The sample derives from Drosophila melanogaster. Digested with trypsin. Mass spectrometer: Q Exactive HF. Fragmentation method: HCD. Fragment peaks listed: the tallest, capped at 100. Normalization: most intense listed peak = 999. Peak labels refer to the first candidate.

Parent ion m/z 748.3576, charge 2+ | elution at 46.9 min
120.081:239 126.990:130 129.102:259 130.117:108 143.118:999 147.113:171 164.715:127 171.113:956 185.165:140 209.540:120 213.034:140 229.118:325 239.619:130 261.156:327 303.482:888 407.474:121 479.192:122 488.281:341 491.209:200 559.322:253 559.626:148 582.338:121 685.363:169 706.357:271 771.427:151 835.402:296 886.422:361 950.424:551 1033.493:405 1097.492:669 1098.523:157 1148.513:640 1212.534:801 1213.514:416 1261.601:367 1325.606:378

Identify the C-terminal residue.
That is lysine (K).

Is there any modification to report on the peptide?
Affirmative: oxidation on M8.

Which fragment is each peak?
imm(F) 120.081
y1-H2O 129.102
a2 143.118
y1 147.113
b2 171.113
internal ID 229.118
y2 261.156
y5 488.281
y6 559.322
y7 706.357
y8 835.402
y9-CH4SO 886.422
y9 950.424
y10-CH4SO 1033.493
y10 1097.492
y12-CH4SO 1261.601
y12 1325.606

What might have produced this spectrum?
AVIDFDEM(+15.99)AGGLNK, 0.99

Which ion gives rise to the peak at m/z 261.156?
What appears at m/z 261.156 is y2, namely the last 2 residues (NK), charge 1+.

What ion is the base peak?
Peak m/z 143.118 -> a2: the first 2 residues (AV), charge 1+, minus CO.

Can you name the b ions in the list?
b2.